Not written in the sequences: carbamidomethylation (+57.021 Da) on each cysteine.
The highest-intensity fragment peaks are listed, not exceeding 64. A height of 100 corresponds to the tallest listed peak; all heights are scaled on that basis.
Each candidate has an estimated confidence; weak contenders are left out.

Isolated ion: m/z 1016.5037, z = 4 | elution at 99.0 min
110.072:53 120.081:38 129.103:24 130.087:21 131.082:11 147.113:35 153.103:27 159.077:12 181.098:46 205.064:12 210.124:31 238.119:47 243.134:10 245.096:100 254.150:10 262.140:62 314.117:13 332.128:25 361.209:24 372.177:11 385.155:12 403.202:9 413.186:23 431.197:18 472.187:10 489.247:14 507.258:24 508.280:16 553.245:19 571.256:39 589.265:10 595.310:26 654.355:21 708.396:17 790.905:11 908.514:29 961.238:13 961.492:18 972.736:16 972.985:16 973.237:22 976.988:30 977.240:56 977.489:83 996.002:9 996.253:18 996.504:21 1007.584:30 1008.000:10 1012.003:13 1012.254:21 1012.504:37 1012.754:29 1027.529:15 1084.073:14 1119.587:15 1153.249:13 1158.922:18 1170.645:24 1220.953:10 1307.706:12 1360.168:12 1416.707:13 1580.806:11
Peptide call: GTPM[Oxidation]SVGTLEEIIDDNHAIVSTSVGSEHYVSILSFVDK
Probability correct: 99%
Next best: none
Modifications: oxidation on M4
Explained intensity: 75%
From protein: 26S proteasome regulatory subunit 4 (PSMC1, P62191)
Protein positions: 104-141
Observed mass: 4061.986 Da
Order not fixed by the main ion series: G1-T2, P3-M4, S5-V6, G7-I12, D14-H17, V20-V24, G25-E27, S31-I32
Marked peaks:
y1+ +K	147.113
y2+ +D	262.140
y3+ +V	361.209
y4+ +F	508.280
y5+ +S	595.310
y6+ +L	708.396
y8+ +SI	908.514
y9+ +V	1007.584
y10+ +Y	1170.645
y11+ +H	1307.706
y11++	654.355
y14+ +GSE	1580.806
y14++	790.905
y19++	1027.529
y20++ +I	1084.073
y21++ +A	1119.587
y25++	1360.168
y26++ +I	1416.707
y32+++	1158.922
y34+++ +SV	1220.953
y36++++ +PM[Oxidation]	976.988
b2+ +GT	159.077
b6+	589.265
y1-H2O+	129.103
y1-NH3+	130.087
b3-H2O+	238.119
b4-H2O+	385.155
b5-H2O+	472.187
b6-H2O+	571.256
a2+	131.082
p-H2O++++	1012.003
p-NH3++++	1012.254
int LE	243.134
int PM[Oxidation]	245.096
int PM[Oxidation]S-H2O	314.117
int PM[Oxidation]S	332.128
int LEE	372.177
int PM[Oxidation]SV	431.197
imm. H	110.072
imm. F	120.081
y36++++ isotope	977.240
y36++++ 2nd isotope	977.489
p-NH3++++ isotope	1012.504
p-NH3++++ 2nd isotope	1012.754

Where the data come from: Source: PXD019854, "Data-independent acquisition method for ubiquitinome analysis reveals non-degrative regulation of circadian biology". The sample comes from Homo sapiens. Digestion: trypsin. Which instrument and fragmentation? Q Exactive and HCD.